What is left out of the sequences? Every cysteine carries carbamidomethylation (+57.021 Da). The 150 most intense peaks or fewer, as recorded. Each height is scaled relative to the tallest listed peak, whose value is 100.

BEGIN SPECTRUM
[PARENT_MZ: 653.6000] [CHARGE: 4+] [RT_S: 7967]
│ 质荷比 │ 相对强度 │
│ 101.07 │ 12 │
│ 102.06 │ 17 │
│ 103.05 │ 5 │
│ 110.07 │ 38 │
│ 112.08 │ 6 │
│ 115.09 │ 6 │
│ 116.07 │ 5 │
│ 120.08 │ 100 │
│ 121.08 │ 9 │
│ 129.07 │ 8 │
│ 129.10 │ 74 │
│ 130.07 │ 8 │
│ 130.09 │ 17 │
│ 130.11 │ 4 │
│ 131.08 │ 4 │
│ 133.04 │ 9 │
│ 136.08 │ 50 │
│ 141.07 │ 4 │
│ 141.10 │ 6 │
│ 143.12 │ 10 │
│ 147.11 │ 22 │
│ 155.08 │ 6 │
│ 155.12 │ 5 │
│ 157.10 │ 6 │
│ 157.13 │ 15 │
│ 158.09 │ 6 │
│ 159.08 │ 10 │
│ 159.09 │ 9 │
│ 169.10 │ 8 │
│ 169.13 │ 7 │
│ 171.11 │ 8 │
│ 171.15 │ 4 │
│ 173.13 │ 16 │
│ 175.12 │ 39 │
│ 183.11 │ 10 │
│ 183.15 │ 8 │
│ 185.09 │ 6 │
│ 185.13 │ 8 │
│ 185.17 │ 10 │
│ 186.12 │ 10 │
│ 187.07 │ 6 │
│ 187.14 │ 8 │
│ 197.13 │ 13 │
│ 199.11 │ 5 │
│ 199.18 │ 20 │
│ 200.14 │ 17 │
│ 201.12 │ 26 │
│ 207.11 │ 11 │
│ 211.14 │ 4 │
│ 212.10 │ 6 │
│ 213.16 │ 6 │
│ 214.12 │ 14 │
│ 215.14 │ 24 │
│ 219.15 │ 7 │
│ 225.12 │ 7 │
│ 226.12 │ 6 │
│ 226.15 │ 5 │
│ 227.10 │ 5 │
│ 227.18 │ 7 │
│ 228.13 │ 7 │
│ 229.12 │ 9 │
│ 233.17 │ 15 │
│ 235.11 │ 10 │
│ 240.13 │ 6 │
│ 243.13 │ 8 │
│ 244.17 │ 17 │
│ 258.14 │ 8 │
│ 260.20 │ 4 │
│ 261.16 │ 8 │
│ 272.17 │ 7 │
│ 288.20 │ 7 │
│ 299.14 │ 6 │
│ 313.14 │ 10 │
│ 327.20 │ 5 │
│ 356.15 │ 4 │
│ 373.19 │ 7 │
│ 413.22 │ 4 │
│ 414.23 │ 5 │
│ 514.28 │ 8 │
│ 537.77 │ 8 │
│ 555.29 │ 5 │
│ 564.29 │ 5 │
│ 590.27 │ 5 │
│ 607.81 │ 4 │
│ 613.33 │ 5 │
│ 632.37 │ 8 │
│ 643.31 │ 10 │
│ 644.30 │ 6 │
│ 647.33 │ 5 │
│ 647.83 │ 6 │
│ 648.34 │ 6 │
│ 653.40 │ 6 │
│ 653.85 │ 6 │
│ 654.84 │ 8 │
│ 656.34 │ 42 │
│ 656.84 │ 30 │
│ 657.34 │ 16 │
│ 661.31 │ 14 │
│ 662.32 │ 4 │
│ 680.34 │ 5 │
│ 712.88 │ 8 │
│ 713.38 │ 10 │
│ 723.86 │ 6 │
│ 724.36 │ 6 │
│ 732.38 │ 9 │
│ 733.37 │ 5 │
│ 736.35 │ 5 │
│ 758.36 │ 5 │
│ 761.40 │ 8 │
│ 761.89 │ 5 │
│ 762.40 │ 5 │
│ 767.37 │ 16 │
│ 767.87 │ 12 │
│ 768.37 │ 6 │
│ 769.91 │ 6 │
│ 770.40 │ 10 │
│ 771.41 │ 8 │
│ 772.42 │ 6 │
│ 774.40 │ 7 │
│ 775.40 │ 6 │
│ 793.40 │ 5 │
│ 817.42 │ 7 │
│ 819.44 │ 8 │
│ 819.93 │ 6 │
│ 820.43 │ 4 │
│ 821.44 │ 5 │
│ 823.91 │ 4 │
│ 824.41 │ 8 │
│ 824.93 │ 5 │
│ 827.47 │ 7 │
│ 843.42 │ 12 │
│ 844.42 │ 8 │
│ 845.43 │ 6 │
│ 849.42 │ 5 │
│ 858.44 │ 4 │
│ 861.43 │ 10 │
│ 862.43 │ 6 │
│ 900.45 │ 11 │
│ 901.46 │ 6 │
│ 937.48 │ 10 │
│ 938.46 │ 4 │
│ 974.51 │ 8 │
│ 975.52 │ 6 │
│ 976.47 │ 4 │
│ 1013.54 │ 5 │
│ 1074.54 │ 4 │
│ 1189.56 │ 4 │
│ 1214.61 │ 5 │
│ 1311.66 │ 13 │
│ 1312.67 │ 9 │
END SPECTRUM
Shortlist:
1. KCPFGALSIVNLPSNLEKETTHR (99%)
Mods: only the fixed ones
Chemical formula: C114H187N33O35S
Monoisotopic mass: 2610.3588 Da
Share of listed intensity explained: 39%
Backbone bonds with an ion: 16 of 22
Organism: Homo sapiens
Matched peaks:
mz,ion
102.06,immonium E
110.07,immonium H
120.08,immonium F
121.08,immonium F M+1
133.04,immonium C(cam)
158.09,y1-NH3
175.12,y1
207.11,y3^2+
299.14,int(PSN)
327.20,int(IVN)
373.19,int(PFGA)
413.22,y3
414.23,int(SIVN)
514.28,y4
555.29,y9-H2O^2+
564.29,y9^2+
590.27,b5
607.81,y10^2+
613.33,y16^3+
643.31,y5
647.33,y11-H2O^2+
647.83,y11-NH3^2+
656.34,y11^2+
656.84,y11^2+ M+1
657.34,y11^2+ M+2
661.31,b6
662.32,b6 M+1
712.88,y12^2+
713.38,y12^2+ M+1
769.91,y13^2+
770.40,y13^2+ M+1
774.40,b7
819.44,y14^2+
819.93,y14^2+ M+1
820.43,y14^2+ M+2
843.42,b8-H2O
844.42,b8-H2O M+1
845.43,b8-H2O M+2
861.43,b8
862.43,b8 M+1
900.45,y7
901.46,y7 M+1
974.51,b9
975.52,b9 M+1
1013.54,y8
1214.61,y10
1311.66,y11
1312.67,y11 M+1

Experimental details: Biological source: Homo sapiens. The sample: material: peripheral blood mononuclear cells; treatment: untreated control; extract: cytoplasmic proteins; method: LC-MS/MS, Q Exactive. The peptides come from proteins digested with trypsin. Precursor fragmentation: HCD.